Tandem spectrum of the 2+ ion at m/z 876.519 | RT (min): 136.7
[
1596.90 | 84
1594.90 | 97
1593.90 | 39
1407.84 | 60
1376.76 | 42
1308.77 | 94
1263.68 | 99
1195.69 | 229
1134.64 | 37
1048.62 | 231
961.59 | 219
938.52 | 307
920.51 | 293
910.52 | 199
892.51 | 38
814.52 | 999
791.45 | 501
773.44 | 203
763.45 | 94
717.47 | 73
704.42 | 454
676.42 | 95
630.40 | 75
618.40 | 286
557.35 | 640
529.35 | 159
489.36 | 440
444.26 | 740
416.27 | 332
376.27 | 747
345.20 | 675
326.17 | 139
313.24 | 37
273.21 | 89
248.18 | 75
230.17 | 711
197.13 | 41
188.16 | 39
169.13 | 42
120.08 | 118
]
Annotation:
mz,ion
376.27,y_1 +K(+229.16)
489.36,y_2 +I
618.40,y_3 +E
717.47,y_4 +V
814.52,y_5 +P
961.59,y_6 +F
1048.62,y_7 +S
1195.69,y_8 +F
1308.77,y_9 +I
1407.84,y_10 +V
345.20,b_1 +(+229.16)-D
444.26,b_2 +V
557.35,b_3 +I
704.42,b_4 +F
791.45,b_5 +S
938.52,b_6 +F
1134.64,b_8 +PV
1263.68,b_9 +E
1376.76,b_10 +I
773.44,b_5-H2O
920.51,b_6-H2O
416.27,a_2
529.35,a_3
676.42,a_4
763.45,a_5
910.52,a_6
169.13,internal PV-CO
197.13,internal PV
326.17,internal PVE
120.08,immonium F
230.17,tag ion
Sequence: (+229.16)-DVIFSFPVEIK(+229.16) [secure]
Molecular formula: C79[13C]8H136N14[15N]2O21; Theoretical neutral mass: 1751.0275 Da; Matched intensity: 94%; Backbone bonds with an ion: 10 of 10; Source protein: Malate dehydrogenase (Mdh1, Q8MQS7); Residues: 282-292; Species: Drosophila melanogaster; Observed mass: 1751.023 Da; Residues the ladder does not order: none

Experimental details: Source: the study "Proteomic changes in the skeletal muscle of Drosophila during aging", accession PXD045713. Organism(s): Drosophila melanogaster. The sample: run type: fraction series; strain: w1118; material: thorax (skeletal muscle), male; mixed conditions: age 1 week and 8 weeks; fraction: 3. Protein digestion was performed with trypsin. Instrument: Orbitrap Fusion, HCD.